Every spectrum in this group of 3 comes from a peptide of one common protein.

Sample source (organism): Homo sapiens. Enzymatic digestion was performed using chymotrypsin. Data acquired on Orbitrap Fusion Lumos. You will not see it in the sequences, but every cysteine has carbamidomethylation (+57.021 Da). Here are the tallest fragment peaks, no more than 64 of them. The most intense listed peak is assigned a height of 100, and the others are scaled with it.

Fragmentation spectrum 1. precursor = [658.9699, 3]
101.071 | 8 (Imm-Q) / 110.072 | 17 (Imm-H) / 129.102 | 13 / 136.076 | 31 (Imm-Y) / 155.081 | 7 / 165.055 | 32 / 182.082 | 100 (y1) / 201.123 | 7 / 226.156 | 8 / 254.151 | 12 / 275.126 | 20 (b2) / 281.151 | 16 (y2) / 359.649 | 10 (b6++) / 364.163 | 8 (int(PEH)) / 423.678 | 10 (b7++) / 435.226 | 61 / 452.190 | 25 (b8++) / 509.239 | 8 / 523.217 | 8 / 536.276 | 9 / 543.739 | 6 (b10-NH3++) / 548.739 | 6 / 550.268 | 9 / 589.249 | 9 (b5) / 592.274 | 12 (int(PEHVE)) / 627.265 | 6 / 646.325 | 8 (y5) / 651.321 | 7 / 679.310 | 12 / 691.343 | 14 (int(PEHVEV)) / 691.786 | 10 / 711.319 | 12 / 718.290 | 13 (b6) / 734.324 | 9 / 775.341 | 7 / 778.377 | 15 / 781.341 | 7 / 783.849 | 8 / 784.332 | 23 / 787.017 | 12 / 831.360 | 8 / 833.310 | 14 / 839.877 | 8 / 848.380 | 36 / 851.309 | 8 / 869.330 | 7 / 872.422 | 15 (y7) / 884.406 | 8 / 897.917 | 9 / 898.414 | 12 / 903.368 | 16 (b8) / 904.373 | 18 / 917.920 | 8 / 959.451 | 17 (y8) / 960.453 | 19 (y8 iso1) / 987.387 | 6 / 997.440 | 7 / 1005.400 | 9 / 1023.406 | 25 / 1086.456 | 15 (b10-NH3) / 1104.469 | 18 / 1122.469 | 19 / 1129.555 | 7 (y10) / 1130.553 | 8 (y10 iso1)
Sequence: HHGQEEQGLSPEHVEVY (confidence 99%)

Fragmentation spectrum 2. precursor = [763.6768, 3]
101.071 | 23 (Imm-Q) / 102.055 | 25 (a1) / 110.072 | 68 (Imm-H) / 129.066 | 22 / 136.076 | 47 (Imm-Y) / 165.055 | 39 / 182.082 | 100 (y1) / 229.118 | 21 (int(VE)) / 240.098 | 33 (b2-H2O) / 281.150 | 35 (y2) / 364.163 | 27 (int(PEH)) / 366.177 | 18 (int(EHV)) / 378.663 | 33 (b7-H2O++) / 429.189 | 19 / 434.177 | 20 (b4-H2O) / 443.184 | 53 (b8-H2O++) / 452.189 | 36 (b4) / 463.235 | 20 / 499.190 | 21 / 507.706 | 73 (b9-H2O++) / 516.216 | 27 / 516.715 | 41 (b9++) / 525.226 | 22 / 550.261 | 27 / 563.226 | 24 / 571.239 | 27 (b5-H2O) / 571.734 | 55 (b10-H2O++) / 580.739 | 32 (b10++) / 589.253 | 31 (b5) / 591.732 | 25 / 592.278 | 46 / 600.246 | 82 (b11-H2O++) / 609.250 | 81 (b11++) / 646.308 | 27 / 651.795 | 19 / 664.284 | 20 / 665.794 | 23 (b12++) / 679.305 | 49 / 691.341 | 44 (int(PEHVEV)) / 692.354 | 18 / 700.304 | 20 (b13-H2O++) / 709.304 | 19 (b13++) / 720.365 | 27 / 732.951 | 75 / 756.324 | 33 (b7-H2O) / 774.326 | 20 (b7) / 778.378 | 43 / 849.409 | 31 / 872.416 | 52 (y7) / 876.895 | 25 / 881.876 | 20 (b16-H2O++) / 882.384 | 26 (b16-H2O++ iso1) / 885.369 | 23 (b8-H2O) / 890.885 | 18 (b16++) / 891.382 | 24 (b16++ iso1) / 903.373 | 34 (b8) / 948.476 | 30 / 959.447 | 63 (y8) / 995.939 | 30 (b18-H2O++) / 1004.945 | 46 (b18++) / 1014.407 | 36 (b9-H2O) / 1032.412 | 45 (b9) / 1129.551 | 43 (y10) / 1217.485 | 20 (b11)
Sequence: EQGHHGQEEQGLSPEHVEVY (confidence 99%)

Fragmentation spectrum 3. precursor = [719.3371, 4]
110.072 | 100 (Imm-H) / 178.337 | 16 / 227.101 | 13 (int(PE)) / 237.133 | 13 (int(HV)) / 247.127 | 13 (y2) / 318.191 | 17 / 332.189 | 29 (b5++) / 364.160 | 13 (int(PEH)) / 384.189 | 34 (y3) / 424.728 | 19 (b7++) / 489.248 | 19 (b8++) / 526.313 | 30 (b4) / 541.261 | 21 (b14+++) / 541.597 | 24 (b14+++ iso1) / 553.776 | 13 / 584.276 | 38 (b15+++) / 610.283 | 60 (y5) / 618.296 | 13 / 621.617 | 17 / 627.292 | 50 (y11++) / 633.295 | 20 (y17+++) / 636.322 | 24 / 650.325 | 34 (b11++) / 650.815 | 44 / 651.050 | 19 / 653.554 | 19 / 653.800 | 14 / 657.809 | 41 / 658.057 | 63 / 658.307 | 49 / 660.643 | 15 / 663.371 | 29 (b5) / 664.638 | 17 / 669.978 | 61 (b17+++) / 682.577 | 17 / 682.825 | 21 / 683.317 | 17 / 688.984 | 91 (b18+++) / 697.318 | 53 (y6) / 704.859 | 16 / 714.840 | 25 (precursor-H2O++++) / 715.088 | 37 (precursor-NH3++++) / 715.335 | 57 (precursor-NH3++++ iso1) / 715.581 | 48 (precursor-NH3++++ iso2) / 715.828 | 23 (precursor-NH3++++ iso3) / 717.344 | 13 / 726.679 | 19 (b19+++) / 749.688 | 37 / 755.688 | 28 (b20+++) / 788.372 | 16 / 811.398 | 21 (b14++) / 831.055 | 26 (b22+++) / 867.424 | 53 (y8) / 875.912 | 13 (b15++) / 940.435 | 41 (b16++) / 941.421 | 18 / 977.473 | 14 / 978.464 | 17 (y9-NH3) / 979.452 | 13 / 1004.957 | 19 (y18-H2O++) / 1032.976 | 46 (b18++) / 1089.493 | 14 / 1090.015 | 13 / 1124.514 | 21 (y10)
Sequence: RQQLHGQEQGHHGQEEQGLSPEHVE (confidence 99%)

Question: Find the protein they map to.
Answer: Protamine-2 (PRM2, P04554).

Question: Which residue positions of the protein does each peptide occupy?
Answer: RQQLHGQEQGHHGQEEQGLSPEHVE (18-42), EQGHHGQEEQGLSPEHVEVY (25-44), HHGQEEQGLSPEHVEVY (28-44).

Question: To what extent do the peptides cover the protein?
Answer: Residues covered: 27; residues in the protein: 102; coverage: 26%.